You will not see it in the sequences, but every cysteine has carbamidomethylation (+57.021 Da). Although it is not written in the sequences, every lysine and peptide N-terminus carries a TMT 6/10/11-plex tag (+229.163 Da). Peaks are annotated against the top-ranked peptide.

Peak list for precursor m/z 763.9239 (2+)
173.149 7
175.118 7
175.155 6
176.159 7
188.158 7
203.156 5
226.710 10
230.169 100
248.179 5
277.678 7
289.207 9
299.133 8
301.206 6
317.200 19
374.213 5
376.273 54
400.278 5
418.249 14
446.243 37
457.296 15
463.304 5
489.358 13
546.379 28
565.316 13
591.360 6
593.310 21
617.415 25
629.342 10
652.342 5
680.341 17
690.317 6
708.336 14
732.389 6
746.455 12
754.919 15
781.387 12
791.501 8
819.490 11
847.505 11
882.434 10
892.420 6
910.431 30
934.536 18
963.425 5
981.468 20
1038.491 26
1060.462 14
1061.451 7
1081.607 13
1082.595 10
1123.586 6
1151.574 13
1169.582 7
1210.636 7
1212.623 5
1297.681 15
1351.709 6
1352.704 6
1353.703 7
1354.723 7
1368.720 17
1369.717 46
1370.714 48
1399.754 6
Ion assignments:
y1: 376.27
y2: 489.36
y3: 546.38
y4: 617.42
y5: 746.46
y6: 847.51
y7: 934.54
y8: 1081.61
y9: 1210.64
b1: 317.20
b2: 446.24
b3: 593.31
b4: 680.34
b5: 781.39
b6: 910.43
b7: 981.47
b8: 1038.49
b9: 1151.57
b6-H2O: 892.42
a1: 289.21
a2: 418.25
a3: 565.32
a4: 652.34
a6: 882.43
a9: 1123.59
parent-H2O 2+: 754.92
intact tag: 230.17
y8 isotope: 1082.60
Top candidate: SEFSTEAGLK
How sure: high
Modified residues: only the fixed ones
Elemental formula: C62[13C]8H113N13[15N]2O22
Calculated mass: 1525.8394 Da
Protein's organism: Arabidopsis thaliana
Precursor neutral mass: 1525.833 Da

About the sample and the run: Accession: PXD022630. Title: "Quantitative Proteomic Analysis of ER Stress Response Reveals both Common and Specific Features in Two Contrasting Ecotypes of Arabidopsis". Source species: Arabidopsis thaliana. Conditions of this sample: material: whole seedlings. The digesting enzyme was trypsin. MS/MS on Q Exactive, fragmentation by HCD.